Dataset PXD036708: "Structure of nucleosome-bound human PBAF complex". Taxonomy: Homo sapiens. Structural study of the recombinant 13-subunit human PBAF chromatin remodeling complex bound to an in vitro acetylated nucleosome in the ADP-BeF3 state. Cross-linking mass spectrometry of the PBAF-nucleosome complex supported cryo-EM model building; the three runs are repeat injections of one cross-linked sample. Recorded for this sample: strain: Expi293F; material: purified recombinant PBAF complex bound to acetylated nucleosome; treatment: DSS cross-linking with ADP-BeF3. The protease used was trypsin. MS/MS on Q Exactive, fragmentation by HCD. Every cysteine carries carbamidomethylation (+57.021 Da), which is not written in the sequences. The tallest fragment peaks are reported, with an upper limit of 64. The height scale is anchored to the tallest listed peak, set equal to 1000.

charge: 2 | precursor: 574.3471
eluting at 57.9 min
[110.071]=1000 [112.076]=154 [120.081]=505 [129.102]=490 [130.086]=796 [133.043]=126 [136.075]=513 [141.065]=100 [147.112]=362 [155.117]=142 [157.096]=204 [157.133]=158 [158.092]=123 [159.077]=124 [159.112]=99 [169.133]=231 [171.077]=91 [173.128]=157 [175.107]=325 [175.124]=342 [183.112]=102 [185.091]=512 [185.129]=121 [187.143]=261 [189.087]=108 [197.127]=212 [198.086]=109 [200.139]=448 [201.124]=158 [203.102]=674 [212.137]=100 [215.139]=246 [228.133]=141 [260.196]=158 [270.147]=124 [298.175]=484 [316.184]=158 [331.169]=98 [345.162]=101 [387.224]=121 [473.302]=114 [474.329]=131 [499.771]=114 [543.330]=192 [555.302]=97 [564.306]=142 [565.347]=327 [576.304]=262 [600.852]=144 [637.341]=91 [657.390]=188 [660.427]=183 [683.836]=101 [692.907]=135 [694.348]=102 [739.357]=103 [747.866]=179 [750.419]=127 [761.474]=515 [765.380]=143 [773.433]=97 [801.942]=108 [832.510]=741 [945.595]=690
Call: TTLATSVTLLK
Estimated probability: 0.99
Other contenders: none
Calculated monoisotopic mass: 1146.6860 Da | Error: -5.5 ppm | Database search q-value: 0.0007 | Protein's organism: Homo sapiens | Measured neutral mass: 1146.680 Da | Termini: one end was not made by the enzyme | Residues whose order the peaks leave open: S6-V7, T8-L9
Identified fragments: {"y1": 147.112, "y2": 260.196, "y4": 474.329, "y6": 660.427, "y7": 761.474, "y8": 832.510, "y9": 945.595, "y9++": 473.302, "b2": 203.102, "b3": 316.184, "b4": 387.224, "y1-H2O": 129.102, "y1-NH3": 130.086, "b2-H2O": 185.091, "b3-H2O": 298.175, "a2": 175.107, "parent-H2O++": 565.347, "internal LA-CO": 157.133, "internal TS-H2O": 171.077, "internal VT-CO": 173.128, "internal VT-H2O": 183.112, "internal LA": 185.129, "internal TL-CO": 187.143, "internal TS": 189.087, "internal TL-H2O": 197.127, "internal VT": 201.124, "internal TL": 215.139}